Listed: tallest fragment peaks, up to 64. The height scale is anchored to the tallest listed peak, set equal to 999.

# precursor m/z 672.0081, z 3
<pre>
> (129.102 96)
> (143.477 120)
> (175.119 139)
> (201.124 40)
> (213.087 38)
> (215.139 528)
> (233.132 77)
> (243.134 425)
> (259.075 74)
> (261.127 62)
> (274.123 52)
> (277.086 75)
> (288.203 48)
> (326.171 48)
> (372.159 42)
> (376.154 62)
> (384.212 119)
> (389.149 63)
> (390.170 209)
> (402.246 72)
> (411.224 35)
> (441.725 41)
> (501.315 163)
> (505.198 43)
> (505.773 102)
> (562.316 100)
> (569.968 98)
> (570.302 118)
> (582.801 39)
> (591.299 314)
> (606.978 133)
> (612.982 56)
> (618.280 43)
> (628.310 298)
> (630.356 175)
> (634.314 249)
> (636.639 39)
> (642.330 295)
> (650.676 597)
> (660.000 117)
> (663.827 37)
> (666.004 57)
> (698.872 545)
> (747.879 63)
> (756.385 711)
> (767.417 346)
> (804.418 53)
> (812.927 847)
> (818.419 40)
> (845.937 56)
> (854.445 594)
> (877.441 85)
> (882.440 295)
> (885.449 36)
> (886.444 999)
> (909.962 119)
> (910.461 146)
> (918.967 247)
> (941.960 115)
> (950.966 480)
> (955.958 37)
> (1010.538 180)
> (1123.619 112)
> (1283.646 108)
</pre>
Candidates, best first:
1) IEM(ox)LDLC(cam)LKDHEVNIR, 99%
Chemical formula: C85H144N24O28S2
Calculated mass: 2013.0023 Da
Mass error: +0.1 ppm
Intensity explained: 86%
Bonds covered: 15 of 15
Annotated peaks: 175.119 -> y1; 288.203 -> y2; 402.246 -> y3; 501.315 -> y4; 630.356 -> y5; 767.417 -> y6; 384.212 -> y6^2; 882.440 -> y7; 441.725 -> y7^2; 1010.538 -> y8; 505.773 -> y8^2; 1123.619 -> y9; 562.316 -> y9^2; 1283.646 -> y10; 642.330 -> y10^2; 698.872 -> y11^2; 756.385 -> y12^2; 812.927 -> y13^2; 886.444 -> y14^2; 591.299 -> y14^3; 950.966 -> y15^2; 634.314 -> y15^3; 243.134 -> b2; 390.170 -> b3; 618.280 -> b5; 747.879 -> y12-NH3^2; 804.418 -> y13-NH3^2; 854.445 -> y14-CH4SO^2; 877.441 -> y14-H2O^2; 918.967 -> y15-CH4SO^2; 941.960 -> y15-H2O^2; 326.171 -> b3-CH4SO; 372.159 -> b3-H2O; 215.139 -> a2; 650.676 -> parent-CH4SO^3; 666.004 -> parent-H2O^3; 233.132 -> int M(ox)L-CO; 259.075 -> int EM(ox)-H2O; 261.127 -> int M(ox)L; 274.123 -> int LC(cam); 277.086 -> int EM(ox); 376.154 -> int M(ox)LD; 389.149 -> int DLC(cam); 505.198 -> int EM(ox)LD

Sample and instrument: Sample from Caenorhabditis elegans. Conditions of this sample: treatment: BS3 cross-linking; dose: 0.5 mM BS3; extract: in-gel trypsin digest of cross-linked bands. Proteins were proteolysed with trypsin. The mass spectrometer used for acquisition was Orbitrap Ascend.